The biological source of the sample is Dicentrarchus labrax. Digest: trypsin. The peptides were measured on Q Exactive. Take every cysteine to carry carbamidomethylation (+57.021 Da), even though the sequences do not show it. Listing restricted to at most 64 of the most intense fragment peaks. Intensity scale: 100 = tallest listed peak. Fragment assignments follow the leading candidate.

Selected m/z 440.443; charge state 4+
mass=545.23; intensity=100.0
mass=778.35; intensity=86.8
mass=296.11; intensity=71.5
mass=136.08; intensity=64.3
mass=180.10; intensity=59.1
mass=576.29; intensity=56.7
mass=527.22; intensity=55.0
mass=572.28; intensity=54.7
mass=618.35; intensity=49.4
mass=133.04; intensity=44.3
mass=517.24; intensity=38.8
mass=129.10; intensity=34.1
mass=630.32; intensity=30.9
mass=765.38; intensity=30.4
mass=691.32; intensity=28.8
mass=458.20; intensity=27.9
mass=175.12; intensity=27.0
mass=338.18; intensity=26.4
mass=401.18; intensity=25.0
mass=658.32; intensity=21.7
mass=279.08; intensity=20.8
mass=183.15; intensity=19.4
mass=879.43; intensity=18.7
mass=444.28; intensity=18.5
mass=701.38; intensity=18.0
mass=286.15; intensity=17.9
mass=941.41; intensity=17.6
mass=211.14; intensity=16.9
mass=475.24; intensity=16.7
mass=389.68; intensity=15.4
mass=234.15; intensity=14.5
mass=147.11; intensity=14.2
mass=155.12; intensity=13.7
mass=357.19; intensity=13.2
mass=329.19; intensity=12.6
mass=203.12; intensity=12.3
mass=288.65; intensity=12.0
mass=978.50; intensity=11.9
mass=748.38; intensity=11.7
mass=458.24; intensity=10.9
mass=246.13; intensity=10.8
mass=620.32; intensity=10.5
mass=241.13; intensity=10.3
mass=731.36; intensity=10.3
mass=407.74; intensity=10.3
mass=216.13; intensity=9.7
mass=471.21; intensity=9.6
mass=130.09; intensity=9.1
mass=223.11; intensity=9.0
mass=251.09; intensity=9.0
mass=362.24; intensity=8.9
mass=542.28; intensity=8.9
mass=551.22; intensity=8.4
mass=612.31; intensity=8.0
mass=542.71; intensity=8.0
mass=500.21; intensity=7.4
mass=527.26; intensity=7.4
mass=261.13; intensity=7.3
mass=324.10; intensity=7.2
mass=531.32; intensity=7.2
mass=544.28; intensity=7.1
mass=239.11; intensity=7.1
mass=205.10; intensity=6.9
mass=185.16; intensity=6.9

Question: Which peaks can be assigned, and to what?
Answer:
immonium C(cam): 133.04
immonium Y: 136.08
y1+: 175.12
TH internal: 239.11
b2+: 286.15
y4++: 288.65
CY-CO internal: 296.11
CY internal: 324.10
y2+: 338.18
y6++: 389.68
b3+: 401.18
b4+: 458.20
y7++: 471.21
y3+: 475.24
a5+: 517.24
b5-H2O+: 527.22
y8-NH3++: 542.71
b5+: 545.23
y8++: 551.22
y4+: 576.29
a6+: 630.32
b6+: 658.32
y5+: 691.32
y6+: 778.35
y7+: 941.41

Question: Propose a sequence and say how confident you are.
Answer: REDGSICYSDTHYR, 0.99
Probably mixed in: REATNPLVMQEESKK, 4+, precursor 440.73. Ions: y1+ 147.11, b3+ 357.19, y3+ 362.24, b4+ 458.24, b5+ 572.28, y6+ 748.38, y7+ 879.43, y8+ 978.50